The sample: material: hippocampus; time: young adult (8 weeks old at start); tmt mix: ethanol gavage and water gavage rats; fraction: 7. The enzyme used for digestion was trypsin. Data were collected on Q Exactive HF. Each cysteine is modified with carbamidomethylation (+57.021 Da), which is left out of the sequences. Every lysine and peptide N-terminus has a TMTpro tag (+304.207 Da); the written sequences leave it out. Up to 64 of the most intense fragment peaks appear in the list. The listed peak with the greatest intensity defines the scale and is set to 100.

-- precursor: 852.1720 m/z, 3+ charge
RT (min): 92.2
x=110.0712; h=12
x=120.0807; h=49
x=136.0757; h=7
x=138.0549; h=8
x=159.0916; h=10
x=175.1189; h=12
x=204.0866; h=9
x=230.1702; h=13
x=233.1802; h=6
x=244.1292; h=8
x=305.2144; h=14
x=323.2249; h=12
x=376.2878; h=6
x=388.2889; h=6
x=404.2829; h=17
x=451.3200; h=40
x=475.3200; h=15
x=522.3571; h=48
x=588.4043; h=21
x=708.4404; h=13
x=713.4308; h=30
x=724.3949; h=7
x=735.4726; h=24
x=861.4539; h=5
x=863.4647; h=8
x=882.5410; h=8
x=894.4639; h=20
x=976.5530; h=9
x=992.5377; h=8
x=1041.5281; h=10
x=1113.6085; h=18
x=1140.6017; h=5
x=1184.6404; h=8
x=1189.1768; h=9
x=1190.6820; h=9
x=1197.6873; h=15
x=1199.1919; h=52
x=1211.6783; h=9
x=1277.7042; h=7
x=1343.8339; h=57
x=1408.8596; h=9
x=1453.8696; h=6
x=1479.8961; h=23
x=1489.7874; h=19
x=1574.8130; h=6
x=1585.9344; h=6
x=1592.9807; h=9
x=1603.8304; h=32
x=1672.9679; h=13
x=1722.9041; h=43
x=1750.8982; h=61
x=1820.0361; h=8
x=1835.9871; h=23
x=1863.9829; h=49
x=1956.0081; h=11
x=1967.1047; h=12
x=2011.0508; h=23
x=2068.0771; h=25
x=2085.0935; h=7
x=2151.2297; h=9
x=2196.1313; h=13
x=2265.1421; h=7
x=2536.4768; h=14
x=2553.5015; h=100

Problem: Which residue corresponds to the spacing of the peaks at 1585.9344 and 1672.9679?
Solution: With a residue mass of 87.0320, serine (S) matches the gap of 87.0335.

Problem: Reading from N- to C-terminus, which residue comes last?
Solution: Arginine, written R.

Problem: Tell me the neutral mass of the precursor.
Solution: In daltons, 2553.494, from (m/z − 1.00728) × 3.

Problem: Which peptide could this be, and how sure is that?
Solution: VAIFFSNQPTKPSLQLR
P(correct): 99%

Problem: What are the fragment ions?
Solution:
m/z 120.0807: Imm-F
m/z 175.1189: y1
m/z 305.2144: whole tag
m/z 376.2878: a1
m/z 404.2829: b1
m/z 475.3200: b2
m/z 588.4043: b3
m/z 713.4308: y6
m/z 735.4726: b4
m/z 882.5410: b5
m/z 1211.6783: b8
m/z 1343.8339: y9
m/z 1453.8696: y10-H2O
m/z 1585.9344: y11
m/z 1672.9679: y12
m/z 1820.0361: y13
m/z 1967.1047: y14
m/z 2151.2297: y16
Further peaks fit a co-eluting peptide: SGAFGHLFRPDNFIFGQSGAGNNWAK, charge 4, m/z 851.69; its peaks: y1 451.3200, y2 522.3571, y3 708.4404, b5 724.3949, b6 861.4539, b9 1277.7042, b11 1489.7874, b12 1603.8304, b13 1750.8982, b14 1863.9829, b15 2011.0508, b16 2068.0771, b17 2196.1313